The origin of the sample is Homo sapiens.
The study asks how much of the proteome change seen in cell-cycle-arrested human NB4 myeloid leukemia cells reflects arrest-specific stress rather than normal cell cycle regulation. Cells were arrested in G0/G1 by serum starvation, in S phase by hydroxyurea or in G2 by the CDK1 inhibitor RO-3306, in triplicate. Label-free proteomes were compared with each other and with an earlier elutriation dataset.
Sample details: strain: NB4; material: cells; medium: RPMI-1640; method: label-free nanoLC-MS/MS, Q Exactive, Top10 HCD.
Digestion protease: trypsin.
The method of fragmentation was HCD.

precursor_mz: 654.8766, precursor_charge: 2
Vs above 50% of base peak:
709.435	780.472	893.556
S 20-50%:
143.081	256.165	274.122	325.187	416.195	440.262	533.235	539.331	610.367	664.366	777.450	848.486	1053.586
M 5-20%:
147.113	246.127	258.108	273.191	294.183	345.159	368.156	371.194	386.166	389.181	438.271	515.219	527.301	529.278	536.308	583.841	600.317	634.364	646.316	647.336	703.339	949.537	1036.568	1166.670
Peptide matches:
1. [Carbamyl]-VLC[Carbamidomethyl]LAVAVGHVK (very strong, 99%)
Order not shown by the fragments: G9-V11
Identified fragments: b1 at 143.08; y1 at 147.11; internal-LC[Carbamidomethyl]-CO at 246.13; b2 at 256.17; internal-LC[Carbamidomethyl] at 274.12; internal-C[Carbamidomethyl]LA at 345.16; b3 at 416.20; y4 at 440.26; y10^2+ at 527.30; b4 at 529.28; y5 at 539.33; y11^2+ at 583.84; b5 at 600.32; y6 at 610.37; y7 at 709.44; y8 at 780.47; y9 at 893.56; y10-NH3 at 1036.57; y10 at 1053.59; y11 at 1166.67